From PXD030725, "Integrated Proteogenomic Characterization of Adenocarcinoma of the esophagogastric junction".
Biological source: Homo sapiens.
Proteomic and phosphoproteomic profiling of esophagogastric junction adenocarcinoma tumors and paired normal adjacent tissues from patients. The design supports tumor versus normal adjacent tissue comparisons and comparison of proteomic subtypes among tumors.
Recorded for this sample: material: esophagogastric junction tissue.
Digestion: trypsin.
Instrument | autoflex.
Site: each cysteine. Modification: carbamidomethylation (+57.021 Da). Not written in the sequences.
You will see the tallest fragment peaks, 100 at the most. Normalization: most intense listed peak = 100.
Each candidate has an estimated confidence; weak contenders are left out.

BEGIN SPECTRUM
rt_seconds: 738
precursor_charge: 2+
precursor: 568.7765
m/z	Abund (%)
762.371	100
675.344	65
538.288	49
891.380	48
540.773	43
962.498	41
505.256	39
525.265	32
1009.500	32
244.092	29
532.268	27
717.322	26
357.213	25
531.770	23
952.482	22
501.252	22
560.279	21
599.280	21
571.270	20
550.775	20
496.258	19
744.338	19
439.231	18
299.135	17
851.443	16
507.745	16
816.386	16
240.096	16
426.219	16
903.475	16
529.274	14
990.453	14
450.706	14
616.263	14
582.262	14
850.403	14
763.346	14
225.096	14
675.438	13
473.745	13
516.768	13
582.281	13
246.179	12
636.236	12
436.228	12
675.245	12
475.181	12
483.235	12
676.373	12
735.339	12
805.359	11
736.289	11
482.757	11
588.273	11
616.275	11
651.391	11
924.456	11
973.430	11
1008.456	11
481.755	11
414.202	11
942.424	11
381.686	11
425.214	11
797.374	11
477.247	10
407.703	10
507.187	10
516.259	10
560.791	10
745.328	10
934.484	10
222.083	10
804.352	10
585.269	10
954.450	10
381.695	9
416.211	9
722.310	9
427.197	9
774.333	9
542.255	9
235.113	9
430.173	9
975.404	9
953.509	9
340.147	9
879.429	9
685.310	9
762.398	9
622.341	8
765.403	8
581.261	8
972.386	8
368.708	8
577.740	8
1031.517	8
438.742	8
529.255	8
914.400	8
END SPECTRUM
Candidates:
- SSSLSHYEVK, probability 99%
Modifications: none; Chemical formula: C49H77N13O18; Monoisotopic mass: 1135.5510 Da; Precursor mass error: -11.0 ppm; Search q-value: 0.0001; Protein: Integrin alpha-11 (ITGA11, Q9UKX5); Protein positions: 962-971; Protein's organism: Homo sapiens; Precursor neutral mass: 1135.538 Da; Residues the ladder does not order: S3-L4, Y7-E8
Marked peaks: 246.179 y2, 538.288 y4, 675.344 y5, 762.371 y6, 381.695 y6++, 962.498 y8, 481.755 y8++, 525.265 y9++, 599.280 b6, 891.380 b8, 990.453 b9, 357.213 y3-H2O, 1031.517 y9-H2O, 516.259 y9-H2O++, 244.092 b3-H2O, 581.261 b6-H2O, 744.338 b7-H2O, 560.279 prec-NH3++, 425.214 int(SLSH), 430.173 int(HYE)